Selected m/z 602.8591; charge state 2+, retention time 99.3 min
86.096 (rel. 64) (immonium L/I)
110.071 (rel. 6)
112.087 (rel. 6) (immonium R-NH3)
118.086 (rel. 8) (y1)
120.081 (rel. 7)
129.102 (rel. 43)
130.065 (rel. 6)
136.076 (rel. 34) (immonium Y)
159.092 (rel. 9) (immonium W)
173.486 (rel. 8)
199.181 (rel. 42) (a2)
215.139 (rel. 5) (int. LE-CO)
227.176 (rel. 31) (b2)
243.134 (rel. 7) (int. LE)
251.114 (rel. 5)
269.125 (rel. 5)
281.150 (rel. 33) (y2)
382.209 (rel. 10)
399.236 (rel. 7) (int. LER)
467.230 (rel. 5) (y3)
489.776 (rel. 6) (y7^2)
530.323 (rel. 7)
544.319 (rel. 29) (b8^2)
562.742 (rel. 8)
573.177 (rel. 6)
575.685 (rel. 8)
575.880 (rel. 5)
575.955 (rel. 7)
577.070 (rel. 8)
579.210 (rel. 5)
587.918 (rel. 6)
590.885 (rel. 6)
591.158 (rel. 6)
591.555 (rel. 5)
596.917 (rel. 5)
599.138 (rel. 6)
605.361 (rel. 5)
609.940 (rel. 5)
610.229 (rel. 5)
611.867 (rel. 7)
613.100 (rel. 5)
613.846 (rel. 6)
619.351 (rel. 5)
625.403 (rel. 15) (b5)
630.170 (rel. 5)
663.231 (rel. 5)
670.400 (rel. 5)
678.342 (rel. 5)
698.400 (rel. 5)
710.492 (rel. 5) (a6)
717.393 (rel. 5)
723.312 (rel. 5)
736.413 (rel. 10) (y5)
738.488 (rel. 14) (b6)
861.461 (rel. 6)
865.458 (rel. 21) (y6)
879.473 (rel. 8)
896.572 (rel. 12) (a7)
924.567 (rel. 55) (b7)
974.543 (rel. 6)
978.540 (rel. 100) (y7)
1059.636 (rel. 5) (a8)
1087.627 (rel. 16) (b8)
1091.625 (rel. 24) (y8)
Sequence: ILLERLWYV [0.99]
Modified residues: none; Precursor mass error: +1.7 ppm; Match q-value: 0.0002; Protein match: ATP-binding cassette sub-family D member 1 (ABCD1, P33897); Observed mass: 1203.704 Da

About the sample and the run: The material is from Homo sapiens. Experimental condition: run type: fraction series; strain: SK-N-MC expressing HLA-A*02:01; material: cells; health: Ewing sarcoma; treatment: interferon gamma; dose: 100 IU/mL; time: 24 h; extract: HLA class I peptides (bb7.2 immunoprecipitation); fraction: 6. These peptides were analyzed without prior protease digestion. Instrument = Orbitrap Fusion; fragmentation = HCD.